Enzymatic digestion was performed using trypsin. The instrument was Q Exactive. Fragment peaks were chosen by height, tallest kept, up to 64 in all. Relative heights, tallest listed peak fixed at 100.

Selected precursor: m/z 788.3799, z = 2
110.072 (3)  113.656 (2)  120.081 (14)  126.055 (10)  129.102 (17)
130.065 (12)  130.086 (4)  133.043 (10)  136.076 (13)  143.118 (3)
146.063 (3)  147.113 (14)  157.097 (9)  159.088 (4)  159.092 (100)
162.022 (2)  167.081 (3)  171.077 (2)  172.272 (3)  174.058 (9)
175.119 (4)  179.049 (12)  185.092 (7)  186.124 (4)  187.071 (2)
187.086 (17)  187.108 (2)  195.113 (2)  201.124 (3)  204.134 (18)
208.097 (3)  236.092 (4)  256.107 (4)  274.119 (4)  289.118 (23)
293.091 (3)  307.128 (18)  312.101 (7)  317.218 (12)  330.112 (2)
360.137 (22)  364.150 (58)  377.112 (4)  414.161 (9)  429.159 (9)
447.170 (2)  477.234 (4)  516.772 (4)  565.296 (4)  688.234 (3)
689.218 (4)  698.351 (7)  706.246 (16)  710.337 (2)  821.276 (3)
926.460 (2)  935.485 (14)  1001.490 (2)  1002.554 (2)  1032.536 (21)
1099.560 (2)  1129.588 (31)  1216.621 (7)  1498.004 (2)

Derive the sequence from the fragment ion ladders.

Precursor at m/z 788.3799 and 2+, hence neutral mass 1574.745 Da.

y ladder, read from the C-terminal end, beginning with water plus a proton (19.018):
y1 147.113: +128.095 = K
y2 204.134: +57.021 = G
y3 317.218: +113.084 = L/I
y(n) 710.337: +393.119 = a gap that this step does not resolve
y(n) 935.485: +225.148 = a gap that fits K + P (order open)
y(n) 1032.536: +97.051 = P
y(n) 1129.588: +97.052 = P
y(n) 1216.621: +87.033 = S
Gap between the last y ion and the whole peptide (MH+): 359.13 = a gap that this step does not resolve

b ladder, read from the N-terminal end, beginning with a proton (1.007):
b1 174.058: +173.051 = M with the terminal +42.01
b2 360.137: +186.079 = W
b3 447.170: +87.033 = S

Putting the steps together: [+42.0106]-MWSPP{225.148}{393.119}LGK. This is not a full sequence. I and L are not distinguished.

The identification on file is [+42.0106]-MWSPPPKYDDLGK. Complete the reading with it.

Gap 225.148 -> PK (225.148)
Gap 393.119 -> YDD (393.117)
Whole peptide: calculated 1574.744 Da, measured 1574.745.

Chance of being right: 0.99
Identified fragments: W immonium 159.092; y10 1129.588; b2 360.137; y9 1032.536; y2 204.134; y1-18 129.102; y8 935.485; y1 147.113; Y immonium 136.076; y3 317.218; internal-SP-28 157.097; b3-18 429.159; b1 174.058; y11 1216.621; internal-SP 185.092; internal-PPPKYD 698.351; y1-17 130.086; y10^2+ 565.296; y2-18 186.124; y9^2+ 516.772; internal-WS-18 256.107; internal-WS 274.119; a1 146.063; internal-SP-18 167.081; internal-PP 195.113; b3 447.170; y6 710.337; y2-17 187.108